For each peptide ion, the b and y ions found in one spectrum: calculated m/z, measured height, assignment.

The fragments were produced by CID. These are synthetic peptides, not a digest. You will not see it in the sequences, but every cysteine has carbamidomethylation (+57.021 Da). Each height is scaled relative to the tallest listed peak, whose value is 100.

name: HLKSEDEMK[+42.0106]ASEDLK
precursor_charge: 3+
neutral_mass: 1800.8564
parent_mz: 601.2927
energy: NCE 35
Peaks
188.116 6 <y3^2>
190.126 2 <b3^2>
233.642 3 <b4^2>
251.150 16 <b2>
252.637 3 <y4^2>
260.197 56 <y2>
296.153 6 <y5^2>
298.164 6 <b5^2>
331.671 5 <y6^2>
355.677 33 <b6^2>
375.224 19 <y3>
379.245 4 <b3>
416.724 23 <y7^2>
420.198 9 <b7^2>
466.277 5 <b4>
482.244 19 <y8^2>
485.719 21 <b8^2>
504.266 15 <y4>
546.766 14 <y9^2>
570.771 65 <b9^2>
591.298 48 <y5>
595.320 40 <b5>
606.290 3 <b10^2>
649.806 10 <b11^2>
662.336 100 <y6>
668.800 1 <y11^2>
710.347 19 <b6>
712.316 5 <y12^2>
714.327 10 <b12^2>
771.841 94 <b13^2>
776.364 44 <y13^2>
828.383 19 <b14^2>
832.441 62 <y7>
832.906 28 <y14^2>
839.389 16 <b7>
963.482 13 <y8>
970.430 16 <b8>
1092.524 5 <y9>
1140.535 3 <b9>
1207.551 2 <y10>

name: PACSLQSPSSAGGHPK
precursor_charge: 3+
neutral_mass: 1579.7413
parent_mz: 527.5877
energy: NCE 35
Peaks
169.097 5 <b2>
219.627 5 <y4^2>
244.166 15 <y2>
248.137 5 <y5^2>
283.656 10 <y6^2>
327.172 10 <y7^2>
329.128 25 <b3>
370.688 5 <y8^2>
381.224 12 <y3>
416.160 10 <b4>
419.214 100 <y9^2>
438.246 18 <y4>
462.730 58 <y10^2>
495.267 100 <y5>
566.305 30 <y6>
583.302 10 <y12^2>
626.818 27 <y13^2>
653.337 27 <y7>
657.302 52 <b6>
669.299 48 <b14^2>
706.833 45 <y14^2>
717.825 10 <b15^2>
740.369 20 <y8>
742.352 22 <y15^2>
744.334 43 <b7>
837.421 32 <y9>
841.387 2 <b8>
924.453 18 <y10>
928.419 2 <b9>

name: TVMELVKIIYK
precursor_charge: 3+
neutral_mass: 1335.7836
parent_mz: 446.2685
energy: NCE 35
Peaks
201.123 5 <b2>
568.841 100 <y9^2>
618.375 6 <y10^2>

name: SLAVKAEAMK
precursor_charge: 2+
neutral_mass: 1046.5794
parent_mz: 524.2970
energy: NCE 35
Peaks
201.123 25 <b2>
272.160 34 <b3>
275.139 2 <y5^2>
278.153 5 <y2>
285.684 2 <b6^2>
339.186 7 <y6^2>
349.190 15 <y3>
350.205 4 <b7^2>
371.229 11 <b4>
385.724 3 <b8^2>
388.720 11 <y7^2>
424.239 100 <y8^2>
451.244 8 <b9^2>
478.233 13 <y4>
480.781 18 <y9^2>
499.324 11 <b5>
549.270 39 <y5>
570.361 8 <b6>
677.365 61 <y6>
699.404 19 <b7>
770.441 10 <b8>
776.433 39 <y7>
847.471 52 <y8>
901.481 30 <b9>

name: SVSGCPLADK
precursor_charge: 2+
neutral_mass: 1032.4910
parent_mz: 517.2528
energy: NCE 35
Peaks
187.108 16 <b2>
262.140 4 <y2>
274.140 4 <b3>
333.177 3 <y3>
424.203 29 <y8^2>
473.737 3 <y9^2>
491.192 4 <b5>
543.314 12 <y5>
701.329 2 <b7>
703.344 5 <y6>
760.366 11 <y7>
772.366 3 <b8>
847.398 100 <y8>
887.393 2 <b9>

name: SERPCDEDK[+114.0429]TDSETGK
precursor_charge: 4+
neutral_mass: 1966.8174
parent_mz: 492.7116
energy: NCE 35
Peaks
187.095 2 <b3^2>
204.134 3 <y2>
217.082 14 <b2>
261.132 4 <y5^2>
305.182 16 <y3>
315.637 6 <b5^2>
318.645 2 <y6^2>
369.169 3 <y7^2>
373.183 27 <b3>
411.172 8 <b9^3>
434.225 9 <y4>
437.672 19 <b7^2>
444.854 18 <b10^3>
446.860 1 <y11^3>
470.236 3 <b4>
495.185 1 <b8^2>
500.204 1 <y12^3>
512.207 5 <b12^3>
521.257 29 <y5>
532.555 9 <y13^3>
547.752 11 <y9^2>
555.222 3 <b13^3>
584.588 100 <y14^3>
588.904 5 <b14^3>
607.911 3 <b15^3>
612.273 5 <y10^2>
616.254 11 <b9^2>
627.602 9 <y15^3>
630.266 5 <b5>
636.284 22 <y6>
666.778 4 <b10^2>
669.786 6 <y11^2>
724.291 9 <b11^2>
737.331 11 <y7>
745.293 4 <b6>
749.802 1 <y12^2>
767.807 2 <b12^2>
798.328 2 <y13^2>
874.336 2 <b7>
989.363 2 <b8>

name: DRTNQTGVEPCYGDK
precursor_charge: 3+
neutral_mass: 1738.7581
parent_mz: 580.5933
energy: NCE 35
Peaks
262.140 1 <y2>
308.146 2 <b5^2>
319.161 6 <y3>
358.670 6 <b6^2>
370.158 52 <y6^2>
387.180 7 <b7^2>
434.679 11 <y7^2>
436.715 34 <b8^2>
482.225 6 <y4>
484.213 13 <y8^2>
487.226 6 <b4>
501.236 100 <b9^2>
512.724 7 <y9^2>
549.762 2 <b10^2>
563.248 14 <y10^2>
615.284 6 <b5>
629.778 3 <b11^2>
642.255 3 <y5>
711.309 6 <b12^2>
716.332 6 <b6>
739.308 97 <y6>
773.354 10 <b7>
797.334 9 <b14^2>
868.351 37 <y7>
872.422 14 <b8>
967.419 4 <y8>
1001.465 15 <b9>
1024.440 6 <y9>
1125.488 1 <y10>

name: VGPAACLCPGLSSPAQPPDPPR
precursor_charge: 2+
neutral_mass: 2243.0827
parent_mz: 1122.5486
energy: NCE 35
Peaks
369.224 53 <y3>
396.224 4 <b5>
484.251 1 <y4>
556.255 4 <b6>
574.788 1 <y11^2>
581.304 2 <y5>
631.330 1 <y12^2>
659.841 4 <y13^2>
669.339 12 <b7>
678.357 92 <y6>
708.367 2 <y14^2>
788.383 3 <y15^2>
806.416 10 <y7>
829.370 32 <b8>
844.925 4 <y16^2>
877.453 5 <y8>
926.422 7 <b9>
960.459 7 <y18^2>
974.505 37 <y9>
983.444 5 <b10>
1044.504 22 <y20^2>
1061.537 25 <y10>
1073.014 10 <y21^2>
1096.528 29 <b11>
1148.569 28 <y11>
1183.560 19 <b12>
1261.654 5 <y12>
1270.592 15 <b13>
1318.675 11 <y13>
1367.645 7 <b14>
1415.728 100 <y14>
1438.682 9 <b15>
1566.740 98 <b16>
1575.758 27 <y15>
1663.793 2 <b17>
1688.842 8 <y16>
1848.873 6 <y17>
1875.873 39 <b19>
1919.910 2 <y18>